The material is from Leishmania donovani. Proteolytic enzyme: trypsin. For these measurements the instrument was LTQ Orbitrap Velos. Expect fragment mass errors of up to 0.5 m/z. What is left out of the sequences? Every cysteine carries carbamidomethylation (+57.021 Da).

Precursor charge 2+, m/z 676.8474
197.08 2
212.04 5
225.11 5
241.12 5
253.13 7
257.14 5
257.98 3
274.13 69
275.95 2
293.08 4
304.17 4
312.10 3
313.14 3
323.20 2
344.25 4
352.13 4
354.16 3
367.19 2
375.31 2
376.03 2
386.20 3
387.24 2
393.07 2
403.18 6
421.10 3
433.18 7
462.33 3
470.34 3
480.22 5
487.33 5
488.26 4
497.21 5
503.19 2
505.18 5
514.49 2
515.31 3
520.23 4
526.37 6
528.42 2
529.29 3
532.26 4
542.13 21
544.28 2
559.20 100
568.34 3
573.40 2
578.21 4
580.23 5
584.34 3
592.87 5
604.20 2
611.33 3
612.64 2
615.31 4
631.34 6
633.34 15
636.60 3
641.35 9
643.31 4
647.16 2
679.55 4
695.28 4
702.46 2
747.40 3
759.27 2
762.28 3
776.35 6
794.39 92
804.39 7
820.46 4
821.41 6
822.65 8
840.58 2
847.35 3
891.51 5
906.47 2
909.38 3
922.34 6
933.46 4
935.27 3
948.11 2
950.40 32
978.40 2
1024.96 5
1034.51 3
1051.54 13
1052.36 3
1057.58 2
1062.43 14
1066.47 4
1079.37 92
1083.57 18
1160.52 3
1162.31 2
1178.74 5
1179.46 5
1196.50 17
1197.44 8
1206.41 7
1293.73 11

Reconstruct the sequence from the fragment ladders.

The 2+ precursor at m/z 676.8474 corresponds to a neutral mass of 1351.680 Da.

y fragments, read from the C-terminus, starting with one water and one proton (19.018):
y2 274.13: +255.11 = perhaps R + V (order unknown)
y3 403.18: +129.05 = E
y4 532.26: +129.08 = E
y5 695.28: +163.02 = Y
y6 794.39: +99.11 = V
y7 909.38: +114.99 = D
y9 1083.57: +174.19 = possibly S + S
y10 1196.50: +112.93 = L/I
Subtracting the last y ion from MH+: 156.19 = R

Starting from a proton (1.007), the b series reads from the N-terminus:
b ion 559.20: +558.19 = an open gap
b ion 821.41: +262.21 = perhaps D + F, or D + M(+15.99), or M + M, or V + Y (order unknown)
b ion 950.40: +128.99 = E
b ion 1079.37: +128.97 = E
MH+ minus water minus the last b ion: 255.31 = perhaps R + V (order unknown)

Partial sequence: RL(174.19 Da)DVYEE(255.11 Da). Each L may be isoleucine.

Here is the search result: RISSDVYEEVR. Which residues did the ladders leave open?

174.19 Da is SS, whose residues add up to 174.064.
255.11 Da is VR, whose residues add up to 255.170.
Total: 1351.673 Da calculated, 1351.680 Da from the precursor.

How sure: 99%
Interpreted peaks: 274.13 y2 +VR, 403.18 y3 +E, 532.26 y4 +E, 695.28 y5 +Y, 794.39 y6 +V, 909.38 y7 +D, 1083.57 y9 +SS, 1196.50 y10 +I, 559.20 b5, 821.41 b7 +VY, 950.40 b8 +E, 1079.37 b9 +E, 257.14 y2-NH3, 386.20 y3-NH3, 776.35 y6-H2O, 978.40 y8-H2O, 1066.47 y9-NH3, 1179.46 y10-NH3, 253.13 b2-NH3, 641.35 b6-NH3, 804.39 b7-NH3, 933.46 b8-NH3, 1062.43 b9-NH3, 1160.52 b10-H2O, 1051.54 a9, 542.13 b5-NH3 or y9++, 1197.44 y10 iso1